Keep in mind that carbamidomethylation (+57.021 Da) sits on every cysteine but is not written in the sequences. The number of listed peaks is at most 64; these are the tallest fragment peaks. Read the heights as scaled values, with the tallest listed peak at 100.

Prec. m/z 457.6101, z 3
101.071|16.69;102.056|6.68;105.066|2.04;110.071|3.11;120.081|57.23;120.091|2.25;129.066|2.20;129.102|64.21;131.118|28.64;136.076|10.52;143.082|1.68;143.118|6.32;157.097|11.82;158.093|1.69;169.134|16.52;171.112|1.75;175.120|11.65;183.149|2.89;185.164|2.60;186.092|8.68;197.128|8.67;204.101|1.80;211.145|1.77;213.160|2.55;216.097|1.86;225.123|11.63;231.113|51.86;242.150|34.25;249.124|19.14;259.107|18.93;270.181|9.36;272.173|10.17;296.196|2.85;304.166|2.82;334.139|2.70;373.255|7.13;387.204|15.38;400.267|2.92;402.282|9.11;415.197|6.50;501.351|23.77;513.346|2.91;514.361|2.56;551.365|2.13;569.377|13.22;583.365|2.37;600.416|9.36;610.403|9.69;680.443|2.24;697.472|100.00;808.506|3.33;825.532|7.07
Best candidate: EFGVLQPVVVRK
Match confidence: secure, 99%
Modified residues: none; Cleavages seen: 6 of 11; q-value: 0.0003; Precursor neutral mass: 1369.808 Da; Order not shown by the fragments: E1-G3, V4-L5, V10-K12
Peaks accounted for: 101.071 -> immonium Q, 102.056 -> a1, 120.081 -> immonium F, 129.102 -> y1-H2O, 157.097 -> internal-GV, 169.134 -> internal-PV-CO, 185.164 -> internal-VL-CO, 197.128 -> internal-PV, 213.160 -> internal-VL, 242.150 -> internal-LQ, 249.124 -> a2, 259.107 -> b2-H2O, 270.181 -> internal-GVL, 296.196 -> internal-PVV, 304.166 -> internal-FGV, 334.139 -> b3, 402.282 -> y3, 415.197 -> b4-H2O, 501.351 -> y4, 551.365 -> internal-PVVVR, 600.416 -> y5, 680.443 -> y6-NH3, 697.472 -> y6, 808.506 -> y7-NH3, 825.532 -> y7

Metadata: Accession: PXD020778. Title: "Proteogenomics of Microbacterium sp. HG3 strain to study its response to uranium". This one is from Microbacterium sp. Conditions of this sample: strain: HG3. Digestion was done with trypsin. Acquisition was done on Q Exactive HF.